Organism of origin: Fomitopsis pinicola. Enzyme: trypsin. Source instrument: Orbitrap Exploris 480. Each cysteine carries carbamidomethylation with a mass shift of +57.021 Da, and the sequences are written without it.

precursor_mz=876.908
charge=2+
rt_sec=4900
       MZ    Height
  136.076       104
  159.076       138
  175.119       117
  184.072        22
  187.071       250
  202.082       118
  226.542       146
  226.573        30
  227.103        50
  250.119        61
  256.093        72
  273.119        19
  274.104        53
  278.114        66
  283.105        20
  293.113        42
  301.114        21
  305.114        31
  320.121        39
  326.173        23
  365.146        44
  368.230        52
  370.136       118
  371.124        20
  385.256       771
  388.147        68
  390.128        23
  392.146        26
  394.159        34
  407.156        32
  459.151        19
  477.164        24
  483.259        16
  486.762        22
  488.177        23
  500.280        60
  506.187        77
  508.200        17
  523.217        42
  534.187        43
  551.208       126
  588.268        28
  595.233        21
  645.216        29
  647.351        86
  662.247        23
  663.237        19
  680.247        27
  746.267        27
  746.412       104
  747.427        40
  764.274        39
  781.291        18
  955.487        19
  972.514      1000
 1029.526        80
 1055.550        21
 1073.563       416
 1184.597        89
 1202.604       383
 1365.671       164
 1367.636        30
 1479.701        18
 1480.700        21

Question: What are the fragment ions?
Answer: 175.119: y1 | 385.256: y3 | 500.280: y4 | 647.351: y5 | 746.412: y6 | 972.514: y8 | 486.762: y8++ | 1073.563: y9 | 1202.604: y10 | 1365.671: y11 | 1479.701: y12 | 187.071: b2 | 274.104: b3 | 388.147: b4 | 551.208: b5 | 680.247: b6 | 781.291: b7 | 368.230: y3-NH3 | 483.259: y4-NH3 | 955.487: y8-NH3 | 1055.550: y9-H2O | 1184.597: y10-H2O | 256.093: b3-H2O | 370.136: b4-H2O | 371.124: b4-NH3 | 534.187: b5-NH3 | 662.247: b6-H2O | 764.274: b7-NH3 | 159.076: a2 | 523.217: a5 | 184.072: internal-SN-H2O | 202.082: internal-SN | 227.103: internal-PE | 250.119: internal-NY-CO | 273.119: internal-ASN | 278.114: internal-NY | 293.113: internal-YE | 326.173: internal-PEV | 365.146: internal-SNY | 394.159: internal-YET | 407.156: internal-NYE | 508.200: internal-NYET | 588.268: internal-PEVFD | 136.076: imm Y | 1480.700: y12 13C

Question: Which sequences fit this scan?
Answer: DASNYETPEVFDPLR
Assignment confidence: near certain
Not ruled out: none in contention

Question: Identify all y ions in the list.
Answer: y1, y3, y4, y5, y6, y8, y9, y10, y11 and y12.

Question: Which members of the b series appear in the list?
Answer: b2, b3, b4, b5, b6 and b7.

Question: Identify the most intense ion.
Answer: The peak at m/z 972.514 belongs to y8, i.e. the last 8 residues (PEVFDPLR), charge 1+.

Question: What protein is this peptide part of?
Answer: Cytochrome P450 (FOMPIDRAFT_132141, S8F2E8, Fomitopsis schrenkii), residues 394 to 408.